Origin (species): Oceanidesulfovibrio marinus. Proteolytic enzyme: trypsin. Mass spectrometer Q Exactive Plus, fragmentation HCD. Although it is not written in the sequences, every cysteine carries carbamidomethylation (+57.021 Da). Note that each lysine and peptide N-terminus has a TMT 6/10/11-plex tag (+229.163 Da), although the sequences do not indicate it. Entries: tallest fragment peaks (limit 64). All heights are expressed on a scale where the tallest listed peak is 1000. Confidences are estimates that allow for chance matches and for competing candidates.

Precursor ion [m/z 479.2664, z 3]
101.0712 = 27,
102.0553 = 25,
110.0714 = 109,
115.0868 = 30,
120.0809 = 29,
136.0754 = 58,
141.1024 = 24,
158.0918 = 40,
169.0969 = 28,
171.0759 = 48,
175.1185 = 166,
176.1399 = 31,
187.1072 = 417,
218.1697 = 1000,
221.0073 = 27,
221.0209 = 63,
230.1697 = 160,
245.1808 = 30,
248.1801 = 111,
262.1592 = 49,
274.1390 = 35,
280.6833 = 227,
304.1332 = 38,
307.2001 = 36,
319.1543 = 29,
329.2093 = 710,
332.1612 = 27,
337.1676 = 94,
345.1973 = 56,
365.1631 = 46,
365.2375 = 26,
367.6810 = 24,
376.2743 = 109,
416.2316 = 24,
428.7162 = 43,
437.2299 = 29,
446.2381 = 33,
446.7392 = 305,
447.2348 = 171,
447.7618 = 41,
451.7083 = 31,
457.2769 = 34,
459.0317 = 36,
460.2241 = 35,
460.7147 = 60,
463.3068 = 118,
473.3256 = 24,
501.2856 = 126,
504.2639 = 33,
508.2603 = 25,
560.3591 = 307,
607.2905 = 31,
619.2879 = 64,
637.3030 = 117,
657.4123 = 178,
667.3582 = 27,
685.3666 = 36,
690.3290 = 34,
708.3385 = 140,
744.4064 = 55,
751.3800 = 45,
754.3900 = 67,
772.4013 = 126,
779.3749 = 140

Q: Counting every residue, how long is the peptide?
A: The peptide is 9 residues long.

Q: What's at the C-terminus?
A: K (lysine).

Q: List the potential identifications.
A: EYDAAPPSK 0.99

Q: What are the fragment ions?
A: y1+ (376.2743), y2+ (463.3068), y3+ (560.3591), y3++ (280.6833), y4+ (657.4123), y4++ (329.2093), b3+ (637.3030), b4+ (708.3385), b5+ (779.3749), b2-H2O+ (504.2639), b3-H2O+ (619.2879), b4-H2O+ (690.3290), a5+ (751.3800), imm E (102.0553), imm Y (136.0754), whole tag (230.1697)